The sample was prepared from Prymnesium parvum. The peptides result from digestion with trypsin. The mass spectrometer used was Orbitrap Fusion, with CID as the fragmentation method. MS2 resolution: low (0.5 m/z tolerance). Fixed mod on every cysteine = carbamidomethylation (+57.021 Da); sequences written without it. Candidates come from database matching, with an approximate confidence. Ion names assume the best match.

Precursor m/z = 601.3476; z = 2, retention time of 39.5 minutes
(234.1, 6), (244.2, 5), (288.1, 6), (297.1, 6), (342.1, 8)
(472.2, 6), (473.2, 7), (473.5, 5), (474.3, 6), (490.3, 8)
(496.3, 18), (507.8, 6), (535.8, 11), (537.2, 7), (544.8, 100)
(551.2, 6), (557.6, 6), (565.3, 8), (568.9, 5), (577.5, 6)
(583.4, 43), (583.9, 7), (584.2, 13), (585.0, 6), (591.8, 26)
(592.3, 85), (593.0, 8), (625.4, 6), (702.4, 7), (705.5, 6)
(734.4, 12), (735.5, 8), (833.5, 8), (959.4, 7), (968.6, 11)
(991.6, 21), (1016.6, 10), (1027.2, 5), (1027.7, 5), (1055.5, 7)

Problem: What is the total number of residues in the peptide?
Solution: Length: 12 residues.

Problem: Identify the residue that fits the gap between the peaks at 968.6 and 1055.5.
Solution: The spacing of 86.9 matches serine (S), whose residue mass is 87.0.

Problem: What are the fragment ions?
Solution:
ion	m/z
y2	234.1
y10++	496.3
y11-H2O++	535.8
y11++	544.8
y5	577.5
precursor-H2O++	592.3
b7	625.4
y8	833.5
b10	968.6
y10	991.6
a11	1027.7
b11	1055.5

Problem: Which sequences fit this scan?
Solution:
  IPGTGAKPVFSK (0.99)

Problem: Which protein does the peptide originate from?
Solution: Peroxisomal membrane protein MPV17 (AB1Y20_000207, A0AB34K7J3), residues 171 to 182.

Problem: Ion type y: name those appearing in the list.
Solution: y2, y5, y8, y10 and y11.

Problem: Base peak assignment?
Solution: m/z 544.8 is identified as y11++, representing the last 11 residues (PGTGAKPVFSK), charge 2+.